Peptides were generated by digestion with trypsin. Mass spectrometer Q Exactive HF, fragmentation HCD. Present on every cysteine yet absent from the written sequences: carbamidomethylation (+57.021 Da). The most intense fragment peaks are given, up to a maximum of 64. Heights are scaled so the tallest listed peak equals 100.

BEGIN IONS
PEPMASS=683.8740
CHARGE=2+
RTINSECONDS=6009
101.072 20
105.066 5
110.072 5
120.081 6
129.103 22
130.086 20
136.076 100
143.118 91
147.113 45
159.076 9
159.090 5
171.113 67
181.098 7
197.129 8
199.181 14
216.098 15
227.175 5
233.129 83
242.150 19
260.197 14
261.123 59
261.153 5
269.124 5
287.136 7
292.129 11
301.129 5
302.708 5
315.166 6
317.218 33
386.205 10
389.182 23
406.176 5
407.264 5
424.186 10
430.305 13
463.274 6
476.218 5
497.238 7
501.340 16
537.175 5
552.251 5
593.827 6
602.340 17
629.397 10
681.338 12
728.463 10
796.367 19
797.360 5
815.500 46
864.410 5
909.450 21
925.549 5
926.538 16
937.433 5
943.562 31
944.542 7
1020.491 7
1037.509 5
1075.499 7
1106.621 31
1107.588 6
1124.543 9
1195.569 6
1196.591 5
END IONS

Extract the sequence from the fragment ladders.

At charge 2+, a precursor m/z of 683.8740 gives a neutral mass of 1365.733 Da.

Reading the y ions from the C-terminus, with water plus a proton (19.018) as the start:
y1 147.113: +128.095 = K
y2 260.197: +113.084 = L/I
y3 317.218: +57.021 = G
y4 430.305: +113.087 = L/I
y5 501.340: +71.035 = A
y6 629.397: +128.057 = Q
y7 728.463: +99.066 = V
y8 815.500: +87.037 = S
y9 943.562: +128.062 = Q
y10 1106.621: +163.059 = Y
Step from the last y ion to MH+: 260.12 = a gap that could be L/I + M(+15.99), or P + Y

Take a proton (1.007) as the start and read the b series from the N-terminus:
b2 261.123: +260.116 = a gap that could be L/I + M(+15.99), or P + Y
b3 424.186: +163.063 = Y
b4 552.251: +128.065 = Q

Partial sequence: <260.116>YQSVQALGLK. Each L may be isoleucine.

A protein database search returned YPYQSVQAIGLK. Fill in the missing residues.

260.116: YP, 260.116 by calculation
Peptide mass: 1365.729 Da (calculated).

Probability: 99%
Assigned peaks:
imm Q: 101.072
y1-H2O: 129.103
y1-NH3: 130.086
imm Y: 136.076
y1: 147.113
int(QS): 216.098
a2: 233.129
y2: 260.197
b2: 261.123
int(YQ): 292.129
int(QSV): 315.166
y3: 317.218
int(SVQA): 386.205
int(PYQ): 389.182
b3-H2O: 406.176
b3: 424.186
y4: 430.305
y9-H2O^2: 463.274
y5: 501.340
b4: 552.251
y11-NH3^2: 593.827
y11^2: 602.340
y6: 629.397
y7: 728.463
y8: 815.500
y9-H2O: 925.549
y9-NH3: 926.538
y9: 943.562
y10: 1106.621
Apparently also in the isolation window: AVASQLDCNFLK/2 at m/z 683.35, with b2 171.113, b3 242.150, y3 407.264, y5 681.338, y6 796.367, y7 909.450, y8 1037.509, y9 1124.543